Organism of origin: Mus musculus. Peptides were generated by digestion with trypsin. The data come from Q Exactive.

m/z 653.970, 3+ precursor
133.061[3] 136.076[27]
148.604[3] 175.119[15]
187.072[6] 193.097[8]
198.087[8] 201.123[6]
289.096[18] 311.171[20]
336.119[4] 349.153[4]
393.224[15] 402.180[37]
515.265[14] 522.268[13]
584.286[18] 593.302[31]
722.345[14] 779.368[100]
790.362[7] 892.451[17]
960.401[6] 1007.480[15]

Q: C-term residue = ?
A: Arginine, i.e. R.

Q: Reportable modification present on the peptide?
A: Yes, modified as follows: carbamidomethylation on the N-terminus and carbamidomethylation on C2.

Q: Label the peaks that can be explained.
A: 136.076 Y immonium | 175.119 y1 | 187.072 GE internal | 201.123 IS internal | 289.096 b2 | 336.119 GYD internal | 393.224 y3 | 402.180 b3 | 515.265 b4 | 522.268 y4 | 584.286 b5-18 | 593.302 y5 | 722.345 y6 | 779.368 y7 | 790.362 b7 | 892.451 y8 | 1007.480 y9

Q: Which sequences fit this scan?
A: (cam)-AC(cam)LISMGYDLGEAEFAR, 0.90

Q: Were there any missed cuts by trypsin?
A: Count: 0.

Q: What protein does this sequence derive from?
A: Alpha-actinin-2 (Actn2, Q9JI91), residues 780 to 796.

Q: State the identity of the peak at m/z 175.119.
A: m/z: 175.119 | Ion: y1 | Description: the last residue (R), charge 1+

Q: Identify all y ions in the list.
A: y1, y3, y4, y5, y6, y7, y8 and y9.